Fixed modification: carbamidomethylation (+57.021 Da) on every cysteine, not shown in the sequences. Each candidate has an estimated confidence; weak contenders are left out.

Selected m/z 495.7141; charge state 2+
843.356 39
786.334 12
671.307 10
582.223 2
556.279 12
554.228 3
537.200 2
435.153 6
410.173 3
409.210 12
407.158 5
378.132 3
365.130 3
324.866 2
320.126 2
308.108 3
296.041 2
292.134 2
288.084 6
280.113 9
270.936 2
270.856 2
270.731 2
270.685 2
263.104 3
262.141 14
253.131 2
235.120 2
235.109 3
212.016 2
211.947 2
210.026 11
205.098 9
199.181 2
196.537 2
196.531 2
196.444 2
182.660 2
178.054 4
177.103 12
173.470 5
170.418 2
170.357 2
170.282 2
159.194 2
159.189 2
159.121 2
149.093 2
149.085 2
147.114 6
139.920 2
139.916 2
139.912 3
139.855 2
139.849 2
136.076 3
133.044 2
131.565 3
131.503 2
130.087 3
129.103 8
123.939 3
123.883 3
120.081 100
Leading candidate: FGDDFFDK
Certainty: 0.99
Alternative assignments: n/a
Modified residues: none; Precursor error: +0.6 ppm; Intensity explained: 71%; Backbone bonds with an ion: 7 of 7; Source protein: Probable periplasmic serine endoprotease DegP-like (degP, Q1Q2D9); Species: Kuenenia stuttgartiensis; Precursor neutral mass: 989.414 Da; Order not fixed by the main ion series: none
Explained peaks: F immonium at 120.08; y1-H2O at 129.10; y1-NH3 at 130.09; y1 at 147.11; a2 at 177.10; b2 at 205.10; int(DF-CO) at 235.11; y2 at 262.14; int(DF) at 263.10; int(GDD) at 288.08; a3 at 292.13; b3 at 320.13; int(DDF) at 378.13; a4 at 407.16; y3 at 409.21; int(DFF) at 410.17; b4 at 435.15; a5 at 554.23; y4 at 556.28; b5 at 582.22; y5 at 671.31; y6 at 786.33; y7 at 843.36

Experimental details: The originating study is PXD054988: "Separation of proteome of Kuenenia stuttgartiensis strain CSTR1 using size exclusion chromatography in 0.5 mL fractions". The biological source of the sample is Candidatus Kuenenia stuttgartensis. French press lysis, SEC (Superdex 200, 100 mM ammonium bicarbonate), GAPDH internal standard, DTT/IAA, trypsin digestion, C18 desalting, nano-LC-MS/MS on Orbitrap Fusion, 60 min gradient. Sample conditions: run type: fraction series; strain: CSTR1; material: cell extract; extract: size exclusion fraction F17 (0.5 mL); fraction: F17. The protease used was trypsin. The instrument in this experiment was Orbitrap Fusion; ions were fragmented by HCD.